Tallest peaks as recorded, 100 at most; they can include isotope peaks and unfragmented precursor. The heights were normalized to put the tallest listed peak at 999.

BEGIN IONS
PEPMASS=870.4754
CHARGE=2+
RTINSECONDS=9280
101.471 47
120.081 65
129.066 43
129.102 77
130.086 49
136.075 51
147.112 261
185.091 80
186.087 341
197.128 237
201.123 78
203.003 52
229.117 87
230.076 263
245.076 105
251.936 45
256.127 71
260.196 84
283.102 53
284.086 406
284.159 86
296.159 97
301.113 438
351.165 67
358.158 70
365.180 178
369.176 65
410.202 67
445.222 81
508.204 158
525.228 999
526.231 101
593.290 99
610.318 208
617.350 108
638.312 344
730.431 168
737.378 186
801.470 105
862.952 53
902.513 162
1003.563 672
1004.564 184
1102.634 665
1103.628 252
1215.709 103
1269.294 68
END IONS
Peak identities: 147.112: y1 +K, 260.196: y2 +I, 617.350: y5 +DEI, 730.431: y6 +L, 801.470: y7 +A, 902.513: y8 +T, 1003.563: y9 +T, 1102.634: y10 +V, 1215.709: y11 +I, 296.159: b3 +[-17.0265]-QIA, 410.202: b4 +N, 525.228: b5 +D, 638.312: b6 +I, 737.378: b7 +V, 129.102: y1-H2O, 130.086: y1-NH3, 508.204: b5-NH3, 197.128: a2, 610.318: a6, 186.087: int AN, 201.123: int VT, 229.117: int DI, 230.076: int ND, 245.076: int DE, 301.113: int AND, 358.158: int LDE, 526.231: b5 M+1, 1004.564: y9 M+1
Proposed peptides:
  [-17.0265]-QIANDIVTTALDEIIK [almost certain, 99%]
Mods: cyclisation to pyroglutamate on the N-terminus | Elemental formula: C77H130N18O27 | Theoretical neutral mass: 1738.9353 Da | Mass error: +0.6 ppm | From protein: Vitellogenin domain-containing protein (Bm14109, A0A4E9FEZ1) | Stretches of unproven order: Q1-A3, D12-I14

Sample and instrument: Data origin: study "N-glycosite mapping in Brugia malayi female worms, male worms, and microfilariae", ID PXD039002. Sample source (organism): Brugia malayi. The sample: material: whole worms; time: adult female; treatment: PNGase F deglycosylation in 18O water; extract: total tryptic peptides (no enrichment). Digestion of the proteins employed trypsin. Fragmentation by HCD; spectra measured on Q Exactive.